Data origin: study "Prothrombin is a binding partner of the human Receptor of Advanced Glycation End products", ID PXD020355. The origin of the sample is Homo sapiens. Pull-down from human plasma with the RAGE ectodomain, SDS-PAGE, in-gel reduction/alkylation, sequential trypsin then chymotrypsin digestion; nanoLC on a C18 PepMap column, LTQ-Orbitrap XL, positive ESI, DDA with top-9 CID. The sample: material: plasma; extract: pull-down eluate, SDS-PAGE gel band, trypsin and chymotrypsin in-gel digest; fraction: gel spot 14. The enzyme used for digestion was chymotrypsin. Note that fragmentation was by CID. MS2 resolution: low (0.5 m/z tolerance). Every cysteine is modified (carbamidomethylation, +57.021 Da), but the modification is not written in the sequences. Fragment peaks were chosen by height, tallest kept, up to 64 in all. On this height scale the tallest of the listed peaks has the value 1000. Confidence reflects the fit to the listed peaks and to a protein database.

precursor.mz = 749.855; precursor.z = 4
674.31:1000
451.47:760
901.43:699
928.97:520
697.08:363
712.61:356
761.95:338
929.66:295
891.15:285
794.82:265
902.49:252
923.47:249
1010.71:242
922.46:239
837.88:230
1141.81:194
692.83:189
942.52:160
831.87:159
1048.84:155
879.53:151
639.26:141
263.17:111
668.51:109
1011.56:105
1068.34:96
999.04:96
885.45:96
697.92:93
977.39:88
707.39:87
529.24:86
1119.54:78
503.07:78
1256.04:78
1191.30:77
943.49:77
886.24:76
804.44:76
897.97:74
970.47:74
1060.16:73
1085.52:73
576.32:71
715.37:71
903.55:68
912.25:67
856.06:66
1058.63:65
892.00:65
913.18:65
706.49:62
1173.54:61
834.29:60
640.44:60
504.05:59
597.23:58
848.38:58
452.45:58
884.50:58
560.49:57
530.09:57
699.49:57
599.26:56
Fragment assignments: 263.17 (y2 +PF), 707.39 (y6), 804.44 (y7 +P), 901.43 (y8 +P), 451.47 (y8 2+), 529.24 (y10 2+ +GV), 897.97 (y16 2+), 1010.71 (y18 2+ +PQ), 674.31 (y18 3+), 1068.34 (y19 2+ +D), 712.61 (y19 3+), 1141.81 (y20 2+ +F), 1191.30 (y21 2+ +V), 794.82 (y21 3+), 891.15 (y23 3+ +CE), 928.97 (y24 3+ +N), 715.37 (b6), 977.39 (b8 +FD), 970.47 (b16 2+), 999.04 (b17 2+ +G), 1048.84 (b18 2+ +V), 902.49 (y8 isotope)
Putative peptide: VINCEVFDPQEHENIN(+0.98)GVPPHLGHPF (80%) or VINCEVFDPQEHEN(+0.98)INGVPPHLGHPF (10%)
Taxon: Homo sapiens | Measured neutral mass: 2995.391 Da